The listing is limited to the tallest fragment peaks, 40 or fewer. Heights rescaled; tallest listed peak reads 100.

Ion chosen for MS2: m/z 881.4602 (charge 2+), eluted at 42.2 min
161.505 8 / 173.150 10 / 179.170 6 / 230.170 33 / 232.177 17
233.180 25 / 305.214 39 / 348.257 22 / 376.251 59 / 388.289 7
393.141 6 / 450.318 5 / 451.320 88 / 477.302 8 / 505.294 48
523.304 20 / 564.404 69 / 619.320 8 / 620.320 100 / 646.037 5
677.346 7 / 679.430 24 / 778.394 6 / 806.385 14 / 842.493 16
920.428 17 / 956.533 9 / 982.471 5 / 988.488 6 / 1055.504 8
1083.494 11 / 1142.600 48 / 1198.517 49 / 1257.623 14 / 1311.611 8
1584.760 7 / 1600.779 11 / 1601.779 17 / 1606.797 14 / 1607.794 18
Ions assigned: 305.214 = tag ion; 348.257 = a1; 376.251 = b1; 393.141 = NYD internal; 451.320 = y1; 477.302 = a2; 505.294 = b2; 564.404 = y2; 620.320 = b3; 677.346 = b4; 679.430 = y3; 778.394 = a5; 806.385 = b5; 842.493 = y4; 920.428 = b6; 956.533 = y5; 1083.494 = b7; 1142.600 = y7; 1198.517 = b8; 1257.623 = y8; 1311.611 = b9
Interpretation: (tmtpro)-AEDGENYDIK(tmtpro) (almost certain)
PTMs: a TMTpro tag on the N-terminus and a TMTpro tag on K10 | Molecular formula: C64[13C]14H122N14[15N]4O27 | Monoisotopic mass: 1760.9078 Da | Precursor error: -1.1 ppm | Bond coverage: 9 of 9 | Protein: Tubulin-specific chaperone A (TBCA, O75347) | Observed mass: 1760.906 Da | Order not fixed by the main ion series: none

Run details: In terms of species, the sample is from Homo sapiens. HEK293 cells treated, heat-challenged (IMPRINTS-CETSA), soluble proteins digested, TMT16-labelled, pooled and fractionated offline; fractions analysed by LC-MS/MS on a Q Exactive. Sample details: strain: HEK293; material: cells; fraction: 2. Protein digestion was performed with trypsin. Mass spectrometer Q Exactive, fragmentation HCD.